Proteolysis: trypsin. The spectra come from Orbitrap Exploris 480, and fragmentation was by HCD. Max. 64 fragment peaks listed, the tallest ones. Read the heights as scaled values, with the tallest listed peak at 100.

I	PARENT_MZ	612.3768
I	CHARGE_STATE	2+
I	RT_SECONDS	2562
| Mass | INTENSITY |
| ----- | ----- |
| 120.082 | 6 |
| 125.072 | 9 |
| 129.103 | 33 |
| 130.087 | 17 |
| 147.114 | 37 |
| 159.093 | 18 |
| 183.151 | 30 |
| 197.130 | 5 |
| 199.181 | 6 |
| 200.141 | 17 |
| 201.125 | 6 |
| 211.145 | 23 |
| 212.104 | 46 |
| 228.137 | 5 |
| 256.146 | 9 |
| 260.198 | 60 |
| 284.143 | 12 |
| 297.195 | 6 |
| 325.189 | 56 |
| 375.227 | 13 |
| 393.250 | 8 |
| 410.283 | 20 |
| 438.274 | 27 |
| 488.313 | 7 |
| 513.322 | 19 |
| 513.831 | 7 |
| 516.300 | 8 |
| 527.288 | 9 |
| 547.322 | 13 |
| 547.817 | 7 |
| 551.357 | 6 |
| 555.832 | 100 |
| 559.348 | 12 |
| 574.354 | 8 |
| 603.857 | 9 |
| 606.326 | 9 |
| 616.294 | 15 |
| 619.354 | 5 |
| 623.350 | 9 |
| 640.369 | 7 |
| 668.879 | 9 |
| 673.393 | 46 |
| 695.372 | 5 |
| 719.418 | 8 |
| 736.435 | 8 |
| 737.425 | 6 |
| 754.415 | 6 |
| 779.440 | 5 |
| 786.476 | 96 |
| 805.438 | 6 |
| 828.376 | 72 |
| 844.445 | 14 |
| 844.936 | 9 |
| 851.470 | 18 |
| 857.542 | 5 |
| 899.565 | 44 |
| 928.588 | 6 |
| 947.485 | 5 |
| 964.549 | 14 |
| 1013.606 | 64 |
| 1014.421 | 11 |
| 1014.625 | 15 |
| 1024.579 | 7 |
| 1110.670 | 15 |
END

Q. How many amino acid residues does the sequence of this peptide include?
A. Its length is 11 residues.

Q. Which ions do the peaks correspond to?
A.
129.10  y1-H2O
130.09  y1-NH3
147.11  y1
183.15  a2
200.14  int(NI-CO)
211.15  b2
212.10  int(PN)
228.14  int(NI)
260.20  y2
297.20  a3
325.19  b3
375.23  y3
438.27  b4
488.31  y4
547.32  y10-NH3^2+
551.36  b5
555.83  y10^2+
559.35  y5
603.86  parent-NH3^2+
623.35  int(PNILNA)
673.39  y6
719.42  b7-NH3
736.44  b7
786.48  y7
899.57  y8
964.55  b9
1013.61  y9

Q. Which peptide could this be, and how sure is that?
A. LPNILNALDIK
Estimated confidence: 99%
Other possibilities: nothing close

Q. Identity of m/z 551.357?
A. The signal at m/z 551.357 is annotated b5: the first 5 residues (LPNIL), charge 1+.

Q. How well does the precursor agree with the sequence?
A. Using the theoretical m/z of 612.3715, one obtains an error of +8.6 ppm.

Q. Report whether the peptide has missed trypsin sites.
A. Count: 0.